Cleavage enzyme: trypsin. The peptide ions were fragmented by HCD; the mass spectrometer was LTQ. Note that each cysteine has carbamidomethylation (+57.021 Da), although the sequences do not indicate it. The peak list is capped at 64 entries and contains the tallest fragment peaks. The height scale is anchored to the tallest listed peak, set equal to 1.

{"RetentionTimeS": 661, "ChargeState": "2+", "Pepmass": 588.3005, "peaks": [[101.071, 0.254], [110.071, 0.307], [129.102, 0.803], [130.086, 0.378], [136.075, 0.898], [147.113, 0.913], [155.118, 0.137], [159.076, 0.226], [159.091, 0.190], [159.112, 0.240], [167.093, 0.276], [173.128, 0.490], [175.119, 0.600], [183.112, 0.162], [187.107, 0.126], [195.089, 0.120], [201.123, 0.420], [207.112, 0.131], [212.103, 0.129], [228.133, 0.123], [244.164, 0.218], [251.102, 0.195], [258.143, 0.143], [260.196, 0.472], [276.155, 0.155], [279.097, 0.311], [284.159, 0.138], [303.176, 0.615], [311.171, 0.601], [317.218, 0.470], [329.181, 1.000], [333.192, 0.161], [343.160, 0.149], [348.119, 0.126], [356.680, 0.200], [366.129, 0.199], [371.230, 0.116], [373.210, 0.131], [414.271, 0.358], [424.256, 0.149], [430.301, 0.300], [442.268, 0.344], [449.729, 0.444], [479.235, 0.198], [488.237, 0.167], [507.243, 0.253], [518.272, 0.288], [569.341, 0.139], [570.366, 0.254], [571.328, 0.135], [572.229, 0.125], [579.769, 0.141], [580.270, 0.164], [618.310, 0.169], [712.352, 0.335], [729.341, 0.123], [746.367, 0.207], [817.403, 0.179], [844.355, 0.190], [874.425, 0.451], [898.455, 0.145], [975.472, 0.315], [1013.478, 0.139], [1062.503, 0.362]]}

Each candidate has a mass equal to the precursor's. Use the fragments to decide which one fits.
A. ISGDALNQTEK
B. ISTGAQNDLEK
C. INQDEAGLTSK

Which one? B, ISTGAQNDLEK.

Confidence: 99%
Identified fragments: [(101.071, "immonium Q"), (129.102, "y1-H2O"), (130.086, "y1-NH3"), (147.113, "y1"), (173.128, "a2"), (183.112, "b2-H2O"), (201.123, "b2"), (258.143, "y2-H2O"), (276.155, "y2"), (284.159, "b3-H2O"), (343.160, "internal NDL"), (371.230, "y3-H2O"), (479.235, "y9-H2O^2"), (488.237, "y9^2"), (618.310, "y5"), (729.341, "y6-NH3"), (746.367, "y6"), (817.403, "y7"), (874.425, "y8"), (975.472, "y9"), (1062.503, "y10")]